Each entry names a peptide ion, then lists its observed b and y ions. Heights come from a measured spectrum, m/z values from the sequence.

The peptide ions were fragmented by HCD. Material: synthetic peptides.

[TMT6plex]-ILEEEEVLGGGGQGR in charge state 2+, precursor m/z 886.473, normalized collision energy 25
175.119[14] [y(1)+] 232.140[8] [y(2)+] 343.254[100] [b(1)+] 360.199[3] [y(3)+] 417.220[6] [y(4)+] 456.338[49] [b(2)+]
474.242[8] [y(5)+] 531.263[18] [y(6)+] 585.381[55] [b(3)+] 588.285[59] [y(7)+] 701.369[37] [y(8)+] 714.424[36] [b(4)+]
800.437[37] [y(9)+] 843.466[36] [b(5)+] 929.480[34] [y(10)+] 972.509[43] [b(6)+] 1058.522[30] [y(11)+] 1071.577[43] [b(7)+]
1184.661[48] [b(8)+] 1187.565[43] [y(12)+] 1241.683[15] [b(9)+] 1316.608[35] [y(13)+] 1355.726[6] [b(11)+] 1412.747[4] [b(12)+]
1429.692[72] [y(14)+] 1597.827[8] [b(14)+]

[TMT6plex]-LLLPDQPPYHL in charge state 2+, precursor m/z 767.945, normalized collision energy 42
269.161[44] [y(2)+] 343.254[48] [b(1)+] 432.224[3] [y(3)+] 456.338[78] [b(2)+] 529.277[9] [y(4)+] 569.422[100] [b(3)+]
626.330[22] [y(5)+] 781.502[37] [b(5)+] 909.561[22] [b(6)+]

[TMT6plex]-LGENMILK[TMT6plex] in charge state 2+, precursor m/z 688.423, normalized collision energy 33
343.254[85] [b(1)+] 376.276[100] [y(1)+] 400.276[19] [b(2)+] 489.360[56] [y(2)+] 529.318[37] [b(3)+] 602.444[23] [y(3)+]
643.361[20] [b(4)+] 733.484[9] [y(4)+] 774.402[21] [b(5)+] 847.527[16] [y(5)+] 887.486[24] [b(6)+] 976.570[4] [y(6)+]
1000.570[17] [b(7)+] 1033.591[26] [y(7)+]

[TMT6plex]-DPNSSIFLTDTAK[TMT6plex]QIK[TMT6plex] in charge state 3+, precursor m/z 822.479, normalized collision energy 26
345.197[72] [b(1)+] 376.276[29] [y(1)+] 487.842[8] [y(4)++] 489.360[10] [y(2)+] 523.360[10] [y(5)++] 556.293[3] [b(3)+]
573.884[100] [y(6)++] 617.418[12] [y(3)+] 631.398[7] [y(7)++] 643.325[4] [b(4)+] 681.922[13] [y(8)++] 730.357[8] [b(5)+]
738.464[7] [y(9)++] 811.998[14] [y(10)++] 843.441[13] [b(6)+] 868.540[4] [y(11)++] 912.056[4] [y(12)++] 925.009[15] [b(13)++]
974.676[5] [y(4)+] 989.038[11] [b(14)++] 990.509[8] [b(7)+] 1045.580[14] [b(15)++] 1061.120[45] [y(15)++] 1103.593[4] [b(8)+]
1261.788[4] [y(7)+] 1319.668[8] [b(10)+]

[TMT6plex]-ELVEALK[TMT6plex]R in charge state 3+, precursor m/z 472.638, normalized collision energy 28
175.119[25] [y(1)+] 266.692[2] [y(2)++] 323.234[2] [y(3)++] 358.753[72] [y(4)++] 359.213[9] [b(1)+] 423.274[2] [y(5)++]
472.297[100] [b(2)+] 529.350[15] [y(7)++] 571.365[20] [b(3)+] 621.397[38] [b(7)++] 700.408[38] [b(4)+] 716.498[2] [y(4)+]
771.445[14] [b(5)+] 845.541[2] [y(5)+] 884.529[3] [b(6)+] 944.609[1] [y(6)+]

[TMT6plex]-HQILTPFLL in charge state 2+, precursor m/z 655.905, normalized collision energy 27
132.102[1] [y(1)+] 245.186[21] [y(2)+] 361.232[6] [b(4)++] 367.229[3] [b(1)+] 392.254[2] [y(3)+] 411.755[34] [b(5)++]
460.282[24] [b(6)++] 489.307[54] [y(4)+] 495.288[6] [b(2)+] 533.816[97] [b(7)++] 590.355[38] [y(5)+] 608.372[13] [b(3)+]
721.456[31] [b(4)+] 822.503[100] [b(5)+] 1066.625[26] [b(7)+] 1179.709[2] [b(8)+]

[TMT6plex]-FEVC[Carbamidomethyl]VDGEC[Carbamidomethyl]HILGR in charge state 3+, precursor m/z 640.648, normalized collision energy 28
175.119[13] [y(1)+] 232.140[37] [y(2)+] 298.187[18] [y(5)++] 345.224[47] [y(3)+] 377.239[3] [b(1)+] 378.203[39] [y(6)++]
442.724[3] [y(7)++] 458.309[36] [y(4)+] 471.235[100] [y(8)++] 506.281[22] [b(2)+] 528.748[19] [y(9)++] 578.282[6] [y(10)++]
595.367[34] [y(5)+] 605.350[53] [b(3)+] 658.298[4] [y(11)++] 731.818[31] [b(10)++] 755.398[28] [y(6)+] 765.380[37] [b(4)+]
772.353[2] [y(13)++] 788.360[17] [b(11)++] 844.902[11] [b(12)++] 864.449[14] [b(5)+] 873.413[3] [b(13)++] 884.441[8] [y(7)+]
941.462[17] [y(8)+] 979.476[35] [b(6)+] 1036.497[6] [b(7)+] 1056.489[26] [y(9)+] 1155.557[5] [y(10)+] 1165.540[9] [b(8)+]
1325.570[5] [b(9)+]